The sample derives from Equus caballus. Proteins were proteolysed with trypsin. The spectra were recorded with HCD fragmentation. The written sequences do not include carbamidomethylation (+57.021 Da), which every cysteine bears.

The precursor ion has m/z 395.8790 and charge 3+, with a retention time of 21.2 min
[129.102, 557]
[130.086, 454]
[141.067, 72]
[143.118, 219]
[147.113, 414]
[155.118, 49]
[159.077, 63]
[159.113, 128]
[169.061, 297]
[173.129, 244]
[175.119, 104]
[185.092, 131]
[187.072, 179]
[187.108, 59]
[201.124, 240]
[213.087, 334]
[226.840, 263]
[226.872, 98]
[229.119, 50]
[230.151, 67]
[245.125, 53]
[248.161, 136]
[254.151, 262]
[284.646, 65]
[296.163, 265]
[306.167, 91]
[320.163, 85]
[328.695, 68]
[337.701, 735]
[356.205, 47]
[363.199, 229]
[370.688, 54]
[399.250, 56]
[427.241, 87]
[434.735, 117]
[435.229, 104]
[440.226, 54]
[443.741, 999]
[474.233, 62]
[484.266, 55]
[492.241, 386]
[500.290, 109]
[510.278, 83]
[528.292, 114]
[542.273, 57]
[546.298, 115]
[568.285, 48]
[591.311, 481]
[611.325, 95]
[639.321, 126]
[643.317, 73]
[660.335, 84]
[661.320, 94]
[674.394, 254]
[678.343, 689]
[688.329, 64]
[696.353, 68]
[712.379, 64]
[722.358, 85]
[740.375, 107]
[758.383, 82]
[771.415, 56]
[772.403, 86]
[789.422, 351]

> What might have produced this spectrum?
EGIPDARQATK
Confidence in the match: 99%

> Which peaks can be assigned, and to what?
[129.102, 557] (y1-H2O)
[130.086, 454] (y1-NH3)
[141.067, 72] (?)
[143.118, 219] (?)
[147.113, 414] (y1)
[155.118, 49] (?)
[159.077, 63] (a2)
[159.113, 128] (?)
[169.061, 297] (b2-H2O)
[173.129, 244] (?)
[175.119, 104] (?)
[185.092, 131] (internal-PD-CO)
[187.072, 179] (b2)
[187.108, 59] (?)
[201.124, 240] (?)
[213.087, 334] (internal-PD)
[226.840, 263] (?)
[226.872, 98] (?)
[229.119, 50] (?)
[230.151, 67] (y2-H2O)
[245.125, 53] (?)
[248.161, 136] (y2)
[254.151, 262] (?)
[284.646, 65] (?)
[296.163, 265] (y8³⁺)
[306.167, 91] (?)
[320.163, 85] (?)
[328.695, 68] (y6-H2O²⁺)
[337.701, 735] (y6²⁺)
[356.205, 47] (internal-ARQ)
[363.199, 229] (?)
[370.688, 54] (?)
[399.250, 56] (?)
[427.241, 87] (internal-ARQA)
[434.735, 117] (y8-H2O²⁺)
[435.229, 104] (y8-NH3²⁺)
[440.226, 54] (internal-PDAR)
[443.741, 999] (y8²⁺)
[474.233, 62] (?)
[484.266, 55] (?)
[492.241, 386] (?)
[500.290, 109] (?)
[510.278, 83] (?)
[528.292, 114] (?)
[542.273, 57] (?)
[546.298, 115] (?)
[568.285, 48] (internal-PDARQ)
[591.311, 481] (?)
[611.325, 95] (?)
[639.321, 126] (internal-PDARQA)
[643.317, 73] (?)
[660.335, 84] (?)
[661.320, 94] (?)
[674.394, 254] (y6)
[678.343, 689] (?)
[688.329, 64] (?)
[696.353, 68] (?)
[712.379, 64] (?)
[722.358, 85] (?)
[740.375, 107] (?)
[758.383, 82] (?)
[771.415, 56] (y7-H2O)
[772.403, 86] (y7-NH3)
[789.422, 351] (y7)